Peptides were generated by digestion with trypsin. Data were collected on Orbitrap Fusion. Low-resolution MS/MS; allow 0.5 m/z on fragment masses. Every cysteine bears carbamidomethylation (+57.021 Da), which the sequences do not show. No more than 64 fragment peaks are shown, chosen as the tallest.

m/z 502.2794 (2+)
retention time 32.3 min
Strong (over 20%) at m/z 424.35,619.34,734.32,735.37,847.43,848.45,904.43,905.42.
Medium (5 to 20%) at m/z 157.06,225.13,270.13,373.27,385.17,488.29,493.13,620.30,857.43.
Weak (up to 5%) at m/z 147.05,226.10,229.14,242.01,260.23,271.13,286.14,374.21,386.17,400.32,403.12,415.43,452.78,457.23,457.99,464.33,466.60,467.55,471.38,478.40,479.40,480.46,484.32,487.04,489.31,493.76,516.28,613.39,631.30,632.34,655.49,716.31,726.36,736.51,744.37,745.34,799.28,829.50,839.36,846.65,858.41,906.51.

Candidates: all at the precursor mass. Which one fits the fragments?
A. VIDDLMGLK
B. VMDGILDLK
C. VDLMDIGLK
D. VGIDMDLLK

Option D. How many b and y ions does each candidate match? 7 for A, 9 for B, 6 for C and 17 for D.

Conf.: almost certain
Fragment ions: 734.32 -> y6; 424.35 -> y7^2; 904.43 -> y8; 847.43 -> y7; 735.37 -> y6+i; 905.42 -> y8+i; 619.34 -> y5; 848.45 -> y7+i; 385.17 -> b4; 488.29 -> y4; 493.13 -> p-H2O^2; 620.30 -> y5+i; 270.13 -> b3; 857.43 -> b8; 157.06 -> b2; 373.27 -> y3; 631.30 -> b6; 744.37 -> b7; 260.23 -> y2; 858.41 -> b8+i; 452.78 -> y8^2; 516.28 -> b5; 489.31 -> y4+i; 386.17 -> b4+i; 745.34 -> b7+i; 632.34 -> b6+i; 374.21 -> y3+i